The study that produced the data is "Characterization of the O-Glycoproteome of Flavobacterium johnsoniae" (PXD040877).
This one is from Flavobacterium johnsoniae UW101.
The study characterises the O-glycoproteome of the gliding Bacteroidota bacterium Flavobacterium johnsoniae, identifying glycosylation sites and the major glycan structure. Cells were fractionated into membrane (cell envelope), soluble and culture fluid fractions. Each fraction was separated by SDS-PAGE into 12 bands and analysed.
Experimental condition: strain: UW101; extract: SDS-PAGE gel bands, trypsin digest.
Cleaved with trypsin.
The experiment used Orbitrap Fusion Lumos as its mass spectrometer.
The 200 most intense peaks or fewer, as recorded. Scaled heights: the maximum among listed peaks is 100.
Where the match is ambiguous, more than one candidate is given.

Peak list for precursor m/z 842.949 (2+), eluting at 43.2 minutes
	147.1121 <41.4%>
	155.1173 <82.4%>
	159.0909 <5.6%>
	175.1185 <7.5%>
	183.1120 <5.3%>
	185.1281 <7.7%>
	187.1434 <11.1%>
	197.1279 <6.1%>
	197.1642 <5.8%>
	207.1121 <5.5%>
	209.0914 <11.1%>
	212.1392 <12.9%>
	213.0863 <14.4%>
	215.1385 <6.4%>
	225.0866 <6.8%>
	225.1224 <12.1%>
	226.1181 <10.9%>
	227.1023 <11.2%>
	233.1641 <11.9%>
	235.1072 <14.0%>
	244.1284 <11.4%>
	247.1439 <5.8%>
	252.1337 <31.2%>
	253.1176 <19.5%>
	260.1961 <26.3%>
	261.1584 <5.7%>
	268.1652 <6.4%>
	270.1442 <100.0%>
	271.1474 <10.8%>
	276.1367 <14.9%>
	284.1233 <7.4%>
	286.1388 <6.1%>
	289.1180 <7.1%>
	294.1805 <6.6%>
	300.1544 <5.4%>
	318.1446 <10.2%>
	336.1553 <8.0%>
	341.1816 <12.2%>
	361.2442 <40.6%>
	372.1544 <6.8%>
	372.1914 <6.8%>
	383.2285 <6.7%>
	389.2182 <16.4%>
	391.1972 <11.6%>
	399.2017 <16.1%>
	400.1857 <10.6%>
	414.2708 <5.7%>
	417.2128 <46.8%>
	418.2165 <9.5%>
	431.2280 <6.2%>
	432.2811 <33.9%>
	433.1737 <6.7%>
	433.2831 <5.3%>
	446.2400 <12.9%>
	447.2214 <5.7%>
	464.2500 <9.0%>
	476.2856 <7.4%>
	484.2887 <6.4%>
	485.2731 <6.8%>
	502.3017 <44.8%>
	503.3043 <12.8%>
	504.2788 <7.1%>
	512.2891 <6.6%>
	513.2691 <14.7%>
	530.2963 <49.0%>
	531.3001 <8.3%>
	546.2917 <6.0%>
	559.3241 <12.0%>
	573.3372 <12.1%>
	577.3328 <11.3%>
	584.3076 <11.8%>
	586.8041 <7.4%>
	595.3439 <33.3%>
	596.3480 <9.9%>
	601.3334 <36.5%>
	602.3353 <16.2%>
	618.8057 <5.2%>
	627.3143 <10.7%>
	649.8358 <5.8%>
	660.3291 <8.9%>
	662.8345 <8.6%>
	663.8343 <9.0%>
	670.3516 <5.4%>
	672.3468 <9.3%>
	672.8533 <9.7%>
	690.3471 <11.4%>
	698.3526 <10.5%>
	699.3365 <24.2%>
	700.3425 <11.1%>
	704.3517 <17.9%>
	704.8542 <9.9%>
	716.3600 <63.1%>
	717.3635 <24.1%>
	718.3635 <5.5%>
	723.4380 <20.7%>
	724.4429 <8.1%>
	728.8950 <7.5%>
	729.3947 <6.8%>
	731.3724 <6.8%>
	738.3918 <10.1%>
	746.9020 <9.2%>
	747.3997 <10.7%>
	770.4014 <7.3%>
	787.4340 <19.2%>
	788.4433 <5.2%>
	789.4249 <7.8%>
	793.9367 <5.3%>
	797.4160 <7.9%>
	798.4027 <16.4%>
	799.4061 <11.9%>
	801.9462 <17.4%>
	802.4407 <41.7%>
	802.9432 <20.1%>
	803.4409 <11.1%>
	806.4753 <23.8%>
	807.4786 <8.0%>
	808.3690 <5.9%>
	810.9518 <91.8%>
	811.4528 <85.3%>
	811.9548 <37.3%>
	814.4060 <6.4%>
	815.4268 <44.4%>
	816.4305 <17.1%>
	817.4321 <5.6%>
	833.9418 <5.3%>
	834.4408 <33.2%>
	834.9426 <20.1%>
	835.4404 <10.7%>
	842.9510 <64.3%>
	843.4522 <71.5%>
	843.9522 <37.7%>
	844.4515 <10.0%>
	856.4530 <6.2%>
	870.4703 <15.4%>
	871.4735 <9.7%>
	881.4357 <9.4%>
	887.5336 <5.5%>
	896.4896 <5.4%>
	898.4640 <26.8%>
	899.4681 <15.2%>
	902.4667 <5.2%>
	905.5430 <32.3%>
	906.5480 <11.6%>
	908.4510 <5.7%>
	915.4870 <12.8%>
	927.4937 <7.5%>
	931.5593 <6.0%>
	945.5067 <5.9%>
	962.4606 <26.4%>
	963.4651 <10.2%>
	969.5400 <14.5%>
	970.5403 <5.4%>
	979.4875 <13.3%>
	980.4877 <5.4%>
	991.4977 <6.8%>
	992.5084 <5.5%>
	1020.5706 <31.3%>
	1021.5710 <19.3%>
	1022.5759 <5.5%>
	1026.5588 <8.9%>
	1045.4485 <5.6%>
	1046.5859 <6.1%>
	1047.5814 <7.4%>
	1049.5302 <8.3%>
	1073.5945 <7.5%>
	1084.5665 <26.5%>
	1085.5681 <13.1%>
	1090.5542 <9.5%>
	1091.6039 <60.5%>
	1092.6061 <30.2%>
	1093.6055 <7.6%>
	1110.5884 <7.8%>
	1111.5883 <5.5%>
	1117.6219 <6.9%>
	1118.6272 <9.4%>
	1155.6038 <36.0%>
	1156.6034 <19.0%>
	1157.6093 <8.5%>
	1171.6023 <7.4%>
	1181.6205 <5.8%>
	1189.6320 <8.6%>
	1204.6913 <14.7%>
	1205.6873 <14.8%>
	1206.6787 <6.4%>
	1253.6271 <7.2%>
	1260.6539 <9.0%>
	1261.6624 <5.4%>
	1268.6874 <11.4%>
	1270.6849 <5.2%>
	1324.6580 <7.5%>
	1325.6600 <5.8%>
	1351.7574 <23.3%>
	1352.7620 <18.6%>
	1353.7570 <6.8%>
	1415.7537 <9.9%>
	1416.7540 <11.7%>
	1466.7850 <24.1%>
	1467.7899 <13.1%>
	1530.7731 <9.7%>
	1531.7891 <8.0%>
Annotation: 147.1121 [y1 +K], 260.1961 [y2 +I], 361.2442 [y3 +T], 432.2811 [y4 +A], 595.3439 [y5 +Y], 723.4380 [y6 +K], 870.4703 [y7 +M[Oxidation]], 969.5400 [y8 +V], 485.2731 [y8++], 1084.5665 [y9 +D], 1155.6038 [y10 +A], 1268.6874 [y11 +L], 1415.7537 [y12 +F], 1530.7731 [y13 +D], 155.1173 [b1 +[Delta:H(2)C(2)]-K], 270.1442 [b2 +D], 417.2128 [b3 +F], 530.2963 [b4 +L], 601.3334 [b5 +A], 716.3600 [b6 +D], 815.4268 [b7 +V], 962.4606 [b8 +M[Oxidation]], 1090.5542 [b9 +K], 1253.6271 [b10 +Y], 627.3143 [b10++], 1324.6580 [b11 +A], 662.8345 [b11++], 414.2708 [y4-H2O], 577.3328 [y5-H2O], 806.4753 [y7-CH4SO], 905.5430 [y8-CH4SO], 1020.5706 [y9-CH4SO], 1091.6039 [y10-CH4SO], 1204.6913 [y11-CH4SO], 1351.7574 [y12-CH4SO], 1466.7850 [y13-CH4SO], 252.1337 [b2-H2O], 253.1176 [b2-NH3], 399.2017 [b3-H2O], 400.1857 [b3-NH3], 512.2891 [b4-H2O], 513.2691 [b4-NH3], 584.3076 [b5-NH3], 698.3526 [b6-H2O], 699.3365 [b6-NH3], 797.4160 [b7-H2O], 798.4027 [b7-NH3], 898.4640 [b8-CH4SO], 1026.5588 [b9-CH4SO], 618.8057 [b10-NH3++], 1260.6539 [b11-CH4SO], 704.3517 [b12-H2O++], 389.2182 [a3], 502.3017 [a4], 573.3372 [a5], 787.4340 [a7], 810.9518 [prec-CH4SO++], 833.9418 [prec-H2O++], 834.4408 [prec-NH3++], 842.9510 [prec++], 185.1281 [internal LA], 187.1434 [internal TI-CO], 197.1279 [internal TI-H2O], 207.1121 [internal YA-CO], 215.1385 [internal TI], 233.1641 [internal FL-CO], 235.1072 [internal YA], 261.1584 [internal FL], 276.1367 [internal M[Oxidation]K], 286.1388 [internal ADV], 300.1544 [internal LAD], 318.1446 [internal YAT-H2O], 336.1553 [internal YAT], 433.1737 [internal ADVM[Oxidation]], 447.2214 [internal DFLA], 464.2500 [internal KYAT], 271.1474 [b2 13C], 418.2165 [b3 13C], 433.2831 [y4 13C], 503.3043 [a4 13C], 531.3001 [b4 13C], 596.3480 [y5 13C], 602.3353 [b5 13C], 700.3425 [b6-NH3 13C], 704.8542 [b12-H2O++ 13C], 717.3635 [b6 13C], 718.3635 [b6 13C2], 724.4429 [y6 13C], 788.4433 [a7 13C], 799.4061 [b7-NH3 13C], 807.4786 [y7-CH4SO 13C], 811.4528 [prec-CH4SO++ 13C], 811.9548 [prec-CH4SO++ 13C2], 816.4305 [b7 13C], 817.4321 [b7 13C2], 834.9426 [prec-NH3++ 13C], 835.4404 [prec-NH3++ 13C2], 843.4522 [prec++ 13C], 843.9522 [prec++ 13C2], 844.4515 [prec++ 13C3], 871.4735 [y7 13C], 899.4681 [b8-CH4SO 13C], 906.5480 [y8-CH4SO 13C], 963.4651 [b8 13C], 970.5403 [y8 13C], 1021.5710 [y9-CH4SO 13C], 1022.5759 [y9-CH4SO 13C2], 1085.5681 [y9 13C], 1092.6061 [y10-CH4SO 13C], 1093.6055 [y10-CH4SO 13C2], 1156.6034 [y10 13C], 1157.6093 [y10 13C2], 1205.6873 [y11-CH4SO 13C], 1261.6624 [b11-CH4SO 13C], 1325.6600 [b11 13C], 1352.7620 [y12-CH4SO 13C], 1353.7570 [y12-CH4SO 13C2], 1416.7540 [y12 13C], 1467.7899 [y13-CH4SO 13C], 1531.7891 [y13 13C]
Best hit: [Delta:H(2)C(2)]-KDFLADVM[Oxidation]KYATIK, probability 90%
PTMs: an acetaldehyde adduct on the N-terminus and oxidation on M8
Calculated mass: 1683.8906 Da
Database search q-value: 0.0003
Species: Flavobacterium johnsoniae
Observed mass: 1683.883 Da
Order not fixed by the main ion series: none